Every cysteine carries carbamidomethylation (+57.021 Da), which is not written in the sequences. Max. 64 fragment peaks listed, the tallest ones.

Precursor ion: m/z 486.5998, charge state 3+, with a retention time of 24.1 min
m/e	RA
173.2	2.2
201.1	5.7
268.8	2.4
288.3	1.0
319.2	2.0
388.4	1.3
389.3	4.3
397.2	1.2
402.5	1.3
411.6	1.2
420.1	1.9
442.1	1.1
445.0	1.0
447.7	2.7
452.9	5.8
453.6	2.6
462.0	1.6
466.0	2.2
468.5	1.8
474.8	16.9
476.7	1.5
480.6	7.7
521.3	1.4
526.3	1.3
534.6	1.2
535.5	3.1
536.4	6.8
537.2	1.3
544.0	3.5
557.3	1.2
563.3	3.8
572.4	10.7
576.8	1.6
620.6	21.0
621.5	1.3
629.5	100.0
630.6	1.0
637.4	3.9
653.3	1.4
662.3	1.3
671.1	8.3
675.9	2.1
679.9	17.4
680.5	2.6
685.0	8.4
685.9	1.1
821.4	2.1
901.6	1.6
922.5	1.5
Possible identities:
- VTNGGKTYTFTLR: 0.99
PTMs: none
Elemental formula: C65H104N18O20
Monoisotopic mass: 1456.7674 Da
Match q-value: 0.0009
Species: Lactiplantibacillus plantarum
Neutral mass: 1456.778 Da
Peak labels: [(389.3, "y3"), (536.4, "y4"), (268.8, "y4++"), (637.4, "y5"), (544.0, "y9++"), (572.4, "y10++"), (629.5, "y11++"), (679.9, "y12++"), (201.1, "b2"), (557.3, "b6"), (821.4, "b8"), (563.3, "y10-H2O++"), (620.6, "y11-H2O++"), (671.1, "y12-H2O++"), (173.2, "a2"), (480.6, "precursor-H2O+++"), (537.2, "y4 isotope")]

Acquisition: Sample: Lactiplantibacillus plantarum WCFS1. Recorded for this sample: strain: WCFS1; material: culture supernatant proteins; medium: chemically defined medium; extract: TCA precipitation, SDS-PAGE gel slices; genotype: lgt deletion mutant; fraction: gel slice 5. Digested with trypsin. Fragmentation by CID; spectra measured on LTQ Orbitrap. Fragment tolerance: 0.5 m/z.